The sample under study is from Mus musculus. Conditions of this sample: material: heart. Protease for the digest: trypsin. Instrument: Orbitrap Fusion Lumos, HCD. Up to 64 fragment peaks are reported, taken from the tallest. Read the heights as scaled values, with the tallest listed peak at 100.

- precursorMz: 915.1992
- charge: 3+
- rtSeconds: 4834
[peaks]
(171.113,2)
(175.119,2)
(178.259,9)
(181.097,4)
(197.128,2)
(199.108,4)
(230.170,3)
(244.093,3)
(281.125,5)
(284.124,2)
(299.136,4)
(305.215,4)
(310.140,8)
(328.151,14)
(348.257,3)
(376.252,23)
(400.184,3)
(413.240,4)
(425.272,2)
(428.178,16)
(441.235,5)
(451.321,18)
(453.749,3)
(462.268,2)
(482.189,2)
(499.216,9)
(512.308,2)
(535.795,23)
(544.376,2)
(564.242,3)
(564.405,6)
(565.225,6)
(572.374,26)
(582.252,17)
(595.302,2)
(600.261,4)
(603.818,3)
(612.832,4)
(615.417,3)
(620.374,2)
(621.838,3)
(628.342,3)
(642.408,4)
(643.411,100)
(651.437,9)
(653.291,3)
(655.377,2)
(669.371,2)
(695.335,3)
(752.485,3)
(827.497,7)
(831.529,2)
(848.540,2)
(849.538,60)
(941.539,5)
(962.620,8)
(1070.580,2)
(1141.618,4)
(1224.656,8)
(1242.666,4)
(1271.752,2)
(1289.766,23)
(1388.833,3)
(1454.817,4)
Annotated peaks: y1 +K[+304.2071] = 451.321, y2 +L = 564.405, y3 +S = 651.437, y4 +T = 752.485, y5 +P = 849.538, y5^2 = 425.272, y6 +I = 962.620, y9 +PTE = 1289.766, y10 +V = 1388.833, b1 +[+304.2071]-A = 376.252, b3 +PV = 572.374, b4 +A = 643.411, b6 +PS = 827.497, b7 +N = 941.539, b8 +E = 1070.580, b9 +A = 1141.618, b10 +T = 1242.666, b12 +IV = 1454.817, y5-18 = 831.529, y9-18 = 1271.752, b10-18 = 1224.656, a1 = 348.257, a3 = 544.376, a4 = 615.417, int. VA = 171.113, int. PT-18 = 181.097, int. PV = 197.128, int. PT = 199.108, int. NE = 244.093, int. PSN-18 = 281.125, int. PSN = 299.136, int. PTE-18 = 310.140, int. PTE = 328.151, int. PSNE = 428.178, int. PTEI = 441.235, int. PSNEA = 499.216, int. PSNEAT = 600.261, intact tag = 305.215
Interpretation: [+304.2071]-APVAPSNEATIVPTEIPTSLK[+304.2071]
Confidence: very strong, 99%
Mods: a TMTpro tag on the N-terminus and a TMTpro tag on K21 | Theoretical neutral mass: 2742.5664 Da | Precursor error: +3.4 ppm | Backbone bonds with an ion: 16 of 20 | Measured neutral mass: 2742.576 Da | Order taken from the database: P2-V3, P5-S6, P13-E15